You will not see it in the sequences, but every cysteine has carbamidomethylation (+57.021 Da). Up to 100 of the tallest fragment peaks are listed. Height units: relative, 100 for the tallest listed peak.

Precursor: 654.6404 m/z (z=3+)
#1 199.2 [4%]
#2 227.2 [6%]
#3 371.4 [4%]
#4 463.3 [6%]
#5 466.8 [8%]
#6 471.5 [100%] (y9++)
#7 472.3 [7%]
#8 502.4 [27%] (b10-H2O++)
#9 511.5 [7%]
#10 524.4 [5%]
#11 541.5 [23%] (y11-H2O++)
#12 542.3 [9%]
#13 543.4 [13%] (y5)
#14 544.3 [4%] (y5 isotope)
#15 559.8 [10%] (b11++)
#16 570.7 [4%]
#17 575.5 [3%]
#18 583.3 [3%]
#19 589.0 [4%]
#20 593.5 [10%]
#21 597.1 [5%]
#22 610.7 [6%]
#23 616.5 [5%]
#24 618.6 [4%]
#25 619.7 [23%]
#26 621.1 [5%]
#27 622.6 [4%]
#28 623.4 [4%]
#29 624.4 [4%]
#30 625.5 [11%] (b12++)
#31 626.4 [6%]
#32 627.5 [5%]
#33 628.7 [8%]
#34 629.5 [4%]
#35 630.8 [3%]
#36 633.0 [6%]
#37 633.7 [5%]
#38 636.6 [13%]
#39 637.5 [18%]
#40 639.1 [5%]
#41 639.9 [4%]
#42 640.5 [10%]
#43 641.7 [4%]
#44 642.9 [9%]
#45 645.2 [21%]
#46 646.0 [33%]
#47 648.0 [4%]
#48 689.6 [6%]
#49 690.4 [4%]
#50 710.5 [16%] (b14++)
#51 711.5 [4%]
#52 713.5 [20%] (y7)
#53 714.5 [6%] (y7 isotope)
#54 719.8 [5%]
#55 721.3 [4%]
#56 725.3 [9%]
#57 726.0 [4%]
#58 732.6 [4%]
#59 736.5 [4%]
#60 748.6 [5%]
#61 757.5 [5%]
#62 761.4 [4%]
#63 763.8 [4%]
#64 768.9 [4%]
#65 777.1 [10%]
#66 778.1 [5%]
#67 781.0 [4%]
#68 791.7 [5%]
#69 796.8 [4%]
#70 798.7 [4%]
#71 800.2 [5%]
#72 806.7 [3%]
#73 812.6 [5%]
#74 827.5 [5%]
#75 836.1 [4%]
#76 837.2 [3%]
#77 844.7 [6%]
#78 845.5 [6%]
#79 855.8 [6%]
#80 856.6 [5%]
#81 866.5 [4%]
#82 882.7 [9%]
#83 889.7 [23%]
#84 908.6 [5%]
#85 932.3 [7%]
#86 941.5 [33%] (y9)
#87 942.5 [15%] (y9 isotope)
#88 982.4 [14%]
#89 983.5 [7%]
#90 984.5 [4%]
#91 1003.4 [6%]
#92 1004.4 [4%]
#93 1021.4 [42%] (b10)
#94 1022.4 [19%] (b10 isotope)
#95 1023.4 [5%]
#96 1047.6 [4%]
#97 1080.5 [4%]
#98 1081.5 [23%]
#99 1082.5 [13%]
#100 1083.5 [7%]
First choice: GPFTCGDQSAPMGIPAEVK
Probability correct: 60%
Other possibilities: none

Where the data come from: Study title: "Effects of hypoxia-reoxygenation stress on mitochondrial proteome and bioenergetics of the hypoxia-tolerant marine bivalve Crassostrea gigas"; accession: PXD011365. The origin of the sample is Magallana gigas. The sample: material: gill mitochondria; extract: phosphoprotein-enriched mitochondrial proteins. Digest: trypsin. Expect fragment mass errors of up to 0.5 m/z.